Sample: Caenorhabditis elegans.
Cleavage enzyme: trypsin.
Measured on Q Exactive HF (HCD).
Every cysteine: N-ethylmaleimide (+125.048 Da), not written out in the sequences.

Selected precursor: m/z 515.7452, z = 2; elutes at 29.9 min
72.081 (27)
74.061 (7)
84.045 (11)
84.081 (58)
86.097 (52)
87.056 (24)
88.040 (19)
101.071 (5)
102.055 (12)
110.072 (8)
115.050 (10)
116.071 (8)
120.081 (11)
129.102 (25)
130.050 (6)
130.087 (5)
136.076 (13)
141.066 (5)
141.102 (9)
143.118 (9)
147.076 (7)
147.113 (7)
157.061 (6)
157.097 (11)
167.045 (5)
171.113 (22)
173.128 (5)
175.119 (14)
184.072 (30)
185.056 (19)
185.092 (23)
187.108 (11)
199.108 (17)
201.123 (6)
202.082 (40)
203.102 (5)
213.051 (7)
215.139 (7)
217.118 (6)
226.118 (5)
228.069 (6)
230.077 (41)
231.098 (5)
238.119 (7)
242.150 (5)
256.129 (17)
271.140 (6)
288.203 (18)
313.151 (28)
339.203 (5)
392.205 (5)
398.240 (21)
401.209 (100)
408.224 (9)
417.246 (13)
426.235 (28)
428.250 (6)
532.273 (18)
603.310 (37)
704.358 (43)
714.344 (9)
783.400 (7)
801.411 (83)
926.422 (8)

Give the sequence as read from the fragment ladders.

The 2+ precursor at m/z 515.7452 corresponds to a neutral mass of 1029.476 Da.

y ladder from the C-terminus, baseline water + proton = 19.018:
y1 175.119: +156.101 = R
y2 288.203: +113.084 = L/I
y3 417.246: +129.043 = E
y4 532.273: +115.027 = D
y5 603.310: +71.037 = A
y6 704.358: +101.048 = T
y7 801.411: +97.053 = P
Last y -> MH+ (whole peptide): 229.07 = a mass that would fit D + N

Putting the steps together: <gap 229.07>PTADELR. This is not a full sequence. Each L may be isoleucine.

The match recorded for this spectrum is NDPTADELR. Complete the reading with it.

229.07 Da is ND, whose residues add up to 229.070.
Whole peptide: calculated 1029.473 Da, measured 1029.476.

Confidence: confident
Labelled peaks: 175.119 -> y1 | 288.203 -> y2 | 417.246 -> y3 | 532.273 -> y4 | 603.310 -> y5 | 704.358 -> y6 | 801.411 -> y7 | 401.209 -> y7^2 | 230.077 -> b2 | 783.400 -> y7-18 | 392.205 -> y7-18^2 | 213.051 -> b2-17 | 87.056 -> a1 | 202.082 -> a2 | 171.113 -> int PT-28 | 199.108 -> int PT | 74.061 -> Imm-T | 84.045 -> Imm-E-18 | 86.097 -> Imm-L/I | 88.040 -> Imm-D | 102.055 -> Imm-E